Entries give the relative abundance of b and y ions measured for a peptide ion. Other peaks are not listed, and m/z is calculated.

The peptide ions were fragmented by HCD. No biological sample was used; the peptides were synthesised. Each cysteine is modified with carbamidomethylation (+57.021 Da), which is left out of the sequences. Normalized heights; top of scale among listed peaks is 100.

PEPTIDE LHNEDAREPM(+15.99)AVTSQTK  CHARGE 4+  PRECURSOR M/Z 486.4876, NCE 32
147.113 3 y1
248.160 14 y2
251.150 37 b2
282.653 2 y5^2
305.135 2 b5^2
322.486 5 b8^3
354.837 4 b9^3
365.193 4 b3
376.219 5 y3
403.849 3 b10^3
418.704 3 b7^2
463.251 19 y4
483.225 72 b8^2
494.236 4 b4
523.244 2 b14^3
531.752 41 b9^2
564.299 100 y5
605.269 56 b10^2
609.263 14 b5
640.788 29 b11^2
663.367 10 y6
734.404 8 y7
965.444 2 b8

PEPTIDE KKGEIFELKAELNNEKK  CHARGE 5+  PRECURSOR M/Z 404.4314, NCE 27
129.102 100 b2^2
138.108 4 y2^2
147.113 17 y1
257.197 5 b2
259.650 4 y4^2
275.208 22 y2
278.676 4 b5^2
315.838 2 y8^3
316.672 6 y5^2
352.211 4 b6^2
358.536 6 y9^3
373.214 18 y6^2
396.231 45 y10^3
404.250 41 y3
416.732 9 b7^2
425.243 10 b11^3
437.735 11 y7^2
439.245 21 y11^3
443.261 12 b4
473.254 57 y8^2
488.268 77 y12^3
500.952 2 b13^3
518.293 19 y4
525.963 4 y13^3
537.301 31 y9^2
556.345 12 b5
572.840 2 b10^2
593.843 31 y10^2
632.336 21 y5
637.361 14 b11^2
658.364 19 y11^2
693.903 5 b12^2
703.414 4 b6
731.899 9 y12^2
745.420 10 y6
750.925 3 b13^2
832.456 7 b7
874.463 4 y7
945.500 12 y8

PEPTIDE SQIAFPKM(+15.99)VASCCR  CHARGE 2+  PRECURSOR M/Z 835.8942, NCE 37
175.119 6 y1
216.098 100 b2
329.182 49 b3
335.150 3 y2
400.219 22 b4
495.180 4 y3
514.228 3 y8^2
562.754 7 y9^2
582.212 9 y4
636.288 3 y10^2
653.249 15 y5
752.318 15 y6
899.353 9 y7
1027.448 2 y8
1124.501 18 y9
1342.606 2 y11
1455.691 2 y12

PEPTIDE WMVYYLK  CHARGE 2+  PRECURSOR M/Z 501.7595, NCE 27
147.113 14 y1
260.197 13 y2
318.127 20 b2
417.195 3 b3
423.260 14 y3
586.324 31 y4
685.392 100 y5
816.432 84 y6
856.406 1 b6

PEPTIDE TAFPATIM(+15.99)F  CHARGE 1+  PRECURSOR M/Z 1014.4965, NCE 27
173.092 2 b2
313.122 23 y2
320.160 7 b3
417.213 6 b4
426.206 11 y3
488.250 6 b5
527.253 9 y4
589.298 14 b6
695.343 100 y6
702.382 12 b7
842.412 24 y7
849.417 6 b8

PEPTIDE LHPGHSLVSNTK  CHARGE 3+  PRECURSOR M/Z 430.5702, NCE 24
147.113 2 y1
248.160 2 y2
251.150 43 b2
271.645 3 b5^2
315.161 3 b6^2
371.703 2 b7^2
443.243 11 y8^2
449.235 6 y4
471.754 5 y9^2
520.280 100 y10^2
542.283 2 b5
548.304 10 y5
588.810 2 y11^2
661.388 4 y6
748.420 7 y7
942.500 2 y9

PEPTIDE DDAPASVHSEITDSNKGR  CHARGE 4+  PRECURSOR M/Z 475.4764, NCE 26
231.061 32 b2
232.140 1 y2
281.159 4 y5^2
302.098 6 b3
389.196 2 y7^2
415.206 8 y11^3
445.738 3 y8^2
448.229 1 y12^3
477.239 6 y13^3
500.918 16 y14^3
510.259 2 y9^2
533.269 100 y15^3
553.775 6 y10^2
556.948 21 y16^3
561.310 3 y5
622.305 18 y11^2
671.839 2 y12^2
676.337 3 y6
715.355 13 y13^2
750.874 12 y14^2
777.385 5 y7
799.400 2 y15^2
890.469 1 y8
1019.512 1 y9